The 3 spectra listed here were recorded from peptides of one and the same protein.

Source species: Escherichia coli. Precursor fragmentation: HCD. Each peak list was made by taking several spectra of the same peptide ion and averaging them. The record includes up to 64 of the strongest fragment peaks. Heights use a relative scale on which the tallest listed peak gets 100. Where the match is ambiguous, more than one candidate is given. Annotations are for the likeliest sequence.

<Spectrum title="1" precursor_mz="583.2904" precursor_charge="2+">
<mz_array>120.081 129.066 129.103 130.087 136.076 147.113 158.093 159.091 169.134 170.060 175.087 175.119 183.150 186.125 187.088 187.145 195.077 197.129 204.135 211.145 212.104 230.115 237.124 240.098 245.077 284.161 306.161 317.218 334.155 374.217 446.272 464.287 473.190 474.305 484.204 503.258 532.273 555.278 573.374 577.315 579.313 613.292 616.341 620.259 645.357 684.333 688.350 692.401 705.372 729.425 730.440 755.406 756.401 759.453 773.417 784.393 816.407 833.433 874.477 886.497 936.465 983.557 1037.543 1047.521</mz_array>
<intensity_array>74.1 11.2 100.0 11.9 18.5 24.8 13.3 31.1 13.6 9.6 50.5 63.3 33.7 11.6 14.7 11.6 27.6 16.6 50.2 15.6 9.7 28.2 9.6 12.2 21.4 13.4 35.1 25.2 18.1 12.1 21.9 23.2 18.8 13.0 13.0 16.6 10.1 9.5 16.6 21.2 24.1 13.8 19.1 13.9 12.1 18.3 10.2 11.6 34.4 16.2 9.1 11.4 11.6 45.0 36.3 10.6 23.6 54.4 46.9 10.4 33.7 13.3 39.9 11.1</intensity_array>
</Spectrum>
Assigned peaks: y1 147.11, y2 204.14, y3 317.22, y4 464.29, y5 579.31, y6 692.40, y8 936.47, b2 230.12, y1-H2O 129.10, y1-NH3 130.09, y2-H2O 186.13, y4-H2O 446.27, y9-NH3 1047.52, b2-H2O 212.10, DEID internal 473.19, imm. F 120.08
Interpretation: TQDEIDFLGK 0.99

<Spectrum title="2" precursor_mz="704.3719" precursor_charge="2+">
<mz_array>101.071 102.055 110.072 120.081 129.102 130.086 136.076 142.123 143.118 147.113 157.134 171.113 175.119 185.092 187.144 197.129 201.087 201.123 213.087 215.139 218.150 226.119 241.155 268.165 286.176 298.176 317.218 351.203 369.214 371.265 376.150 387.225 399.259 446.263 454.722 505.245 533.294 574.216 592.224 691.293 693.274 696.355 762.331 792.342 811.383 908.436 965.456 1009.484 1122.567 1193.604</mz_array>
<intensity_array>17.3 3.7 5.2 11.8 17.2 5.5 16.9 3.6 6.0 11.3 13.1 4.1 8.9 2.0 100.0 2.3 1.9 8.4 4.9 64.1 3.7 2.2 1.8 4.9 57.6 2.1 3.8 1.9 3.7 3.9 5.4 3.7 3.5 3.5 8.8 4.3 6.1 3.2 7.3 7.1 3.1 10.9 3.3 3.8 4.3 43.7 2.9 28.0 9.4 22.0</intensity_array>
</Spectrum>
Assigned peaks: y1 147.11, y2 218.15, y3 317.22, y4 446.26, y5 533.29, y6 696.36, y7 811.38, y8 908.44, y8 2+ 454.72, y9 1009.48, y9 2+ 505.25, y10 1122.57, y11 1193.60, b2 215.14, b3 286.18, b4 399.26, y1-H2O 129.10, y1-NH3 130.09, y2-NH3 201.12, b2-H2O 197.13, b3-H2O 268.17, a2 187.14, a4 371.27, VA-CO internal 143.12, VA internal 171.11, PD-CO internal 185.09, PD internal 213.09, PDY internal 376.15, PDYSE internal 592.22, PDYSEV internal 691.29, imm. E 102.06, imm. Y 136.08
Interpretation: TIAITPDYSEVAK 0.99

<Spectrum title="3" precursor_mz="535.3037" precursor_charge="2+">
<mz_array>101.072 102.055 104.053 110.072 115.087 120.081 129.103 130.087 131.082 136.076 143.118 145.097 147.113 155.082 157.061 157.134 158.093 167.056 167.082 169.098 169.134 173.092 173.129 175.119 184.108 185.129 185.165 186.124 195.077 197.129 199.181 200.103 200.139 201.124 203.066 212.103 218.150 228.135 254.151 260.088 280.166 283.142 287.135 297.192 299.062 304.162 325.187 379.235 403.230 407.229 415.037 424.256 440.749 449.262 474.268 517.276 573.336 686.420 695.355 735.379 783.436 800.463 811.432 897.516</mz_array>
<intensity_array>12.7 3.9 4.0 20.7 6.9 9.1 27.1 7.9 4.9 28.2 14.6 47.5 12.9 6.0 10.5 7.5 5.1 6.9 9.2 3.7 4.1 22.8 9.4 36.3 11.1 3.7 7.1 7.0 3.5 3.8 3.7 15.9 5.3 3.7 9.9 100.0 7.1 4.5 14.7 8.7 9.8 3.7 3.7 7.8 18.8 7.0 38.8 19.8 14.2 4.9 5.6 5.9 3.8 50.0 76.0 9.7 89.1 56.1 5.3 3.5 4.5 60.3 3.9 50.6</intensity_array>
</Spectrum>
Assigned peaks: y1 175.12, y2 304.16, y3 403.23, y4 474.27, y5 573.34, y6 686.42, y7 800.46, y8 897.52, y8 2+ 449.26, b2 173.09, y1-NH3 158.09, y2-NH3 287.14, y7-NH3 783.44, y8-NH3 2+ 440.75, b2-H2O 155.08, a2 145.10, AP internal 169.10, PN-CO internal 184.11, NI-CO internal 200.14, PN internal 212.10, NI internal 228.14, APN internal 283.14, PNI internal 325.19, PNIV internal 424.26, imm. E 102.06
Interpretation: TAPNIVAVER 0.99

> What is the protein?
Respiratory nitrate reductase 2 alpha chain (narZ, P19319).

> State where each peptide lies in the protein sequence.
TIAITPDYSEVAK (278-290), TAPNIVAVER (881-890), TQDEIDFLGK (920-929).

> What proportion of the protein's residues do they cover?
Out of 1246 residues, 33; that is 3%.